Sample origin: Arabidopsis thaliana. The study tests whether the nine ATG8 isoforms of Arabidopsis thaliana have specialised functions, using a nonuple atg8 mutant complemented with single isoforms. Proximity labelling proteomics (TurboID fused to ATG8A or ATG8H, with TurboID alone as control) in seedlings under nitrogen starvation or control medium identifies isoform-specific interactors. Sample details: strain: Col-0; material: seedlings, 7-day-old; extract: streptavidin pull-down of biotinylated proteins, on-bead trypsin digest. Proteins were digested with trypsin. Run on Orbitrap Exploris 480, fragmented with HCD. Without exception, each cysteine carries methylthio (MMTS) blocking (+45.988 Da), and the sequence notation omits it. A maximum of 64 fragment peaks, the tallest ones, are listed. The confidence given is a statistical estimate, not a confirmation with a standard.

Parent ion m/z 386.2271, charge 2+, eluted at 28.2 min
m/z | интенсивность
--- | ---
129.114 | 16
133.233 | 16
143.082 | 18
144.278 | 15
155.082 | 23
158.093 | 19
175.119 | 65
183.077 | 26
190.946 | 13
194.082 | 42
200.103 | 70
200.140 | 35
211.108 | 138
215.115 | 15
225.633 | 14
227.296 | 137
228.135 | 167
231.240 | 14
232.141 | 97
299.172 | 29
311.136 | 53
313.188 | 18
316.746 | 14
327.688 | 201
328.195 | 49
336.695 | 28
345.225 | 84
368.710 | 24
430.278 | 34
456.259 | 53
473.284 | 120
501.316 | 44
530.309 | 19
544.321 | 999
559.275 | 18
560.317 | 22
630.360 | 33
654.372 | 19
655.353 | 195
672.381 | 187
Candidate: VQAQLGR, very strong
Elemental formula: C32H58N12O10
Backbone bonds with an ion: 6 of 6
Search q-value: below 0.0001
Precursor neutral mass: 770.440 Da
Residues the ladder does not order: none
Fragment ions:
m/z 129.114: immonium R
m/z 158.093: y1-NH3
m/z 175.119: y1
m/z 200.103: internal QA
m/z 200.140: a2
m/z 211.108: b2-NH3
m/z 215.115: y2-NH3
m/z 228.135: b2
m/z 232.141: y2
m/z 299.172: b3
m/z 313.188: internal AQL
m/z 328.195: y3-NH3
m/z 336.695: y6 2+
m/z 345.225: y3
m/z 456.259: y4-NH3
m/z 473.284: y4
m/z 544.321: y5
m/z 655.353: y6-NH3
m/z 672.381: y6